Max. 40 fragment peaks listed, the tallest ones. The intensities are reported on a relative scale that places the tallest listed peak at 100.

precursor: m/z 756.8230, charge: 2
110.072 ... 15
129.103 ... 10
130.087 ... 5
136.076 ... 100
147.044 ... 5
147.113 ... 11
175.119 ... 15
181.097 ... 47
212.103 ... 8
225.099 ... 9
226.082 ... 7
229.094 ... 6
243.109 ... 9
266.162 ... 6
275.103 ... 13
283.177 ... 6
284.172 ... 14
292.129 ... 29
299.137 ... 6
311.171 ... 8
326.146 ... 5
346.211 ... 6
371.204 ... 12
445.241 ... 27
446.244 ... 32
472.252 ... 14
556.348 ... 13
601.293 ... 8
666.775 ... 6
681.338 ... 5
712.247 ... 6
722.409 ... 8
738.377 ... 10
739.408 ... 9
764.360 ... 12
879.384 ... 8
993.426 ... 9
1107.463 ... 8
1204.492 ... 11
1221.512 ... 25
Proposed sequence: YQNNNDYETSHK (high)
Elemental formula: C63H89N19O25
Backbone bonds with an ion: 10 of 11
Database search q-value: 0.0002
Protein's organism: Caenorhabditis elegans
Stretches of unproven order: Y1-Q2
Ions assigned: imm. H 110.07 | y1-H2O 129.10 | y1-NH3 130.09 | imm. Y 136.08 | y1 147.11 | internal SH 225.10 | internal NN 229.09 | internal QN 243.11 | y2-H2O 266.16 | b2-NH3 275.10 | y2 284.17 | b2 292.13 | internal TSH 326.15 | y3 371.20 | y4 472.25 | y5 601.29 | y11-NH3++ 666.78 | y6 764.36 | y7 879.38 | y8 993.43 | y9 1107.46 | y10-NH3 1204.49 | y10 1221.51

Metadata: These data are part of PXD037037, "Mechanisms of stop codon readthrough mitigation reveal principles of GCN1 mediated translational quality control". The study covers Caenorhabditis elegans and Homo sapiens. The digesting enzyme was trypsin. The spectra come from Q Exactive HF, and fragmentation was by HCD.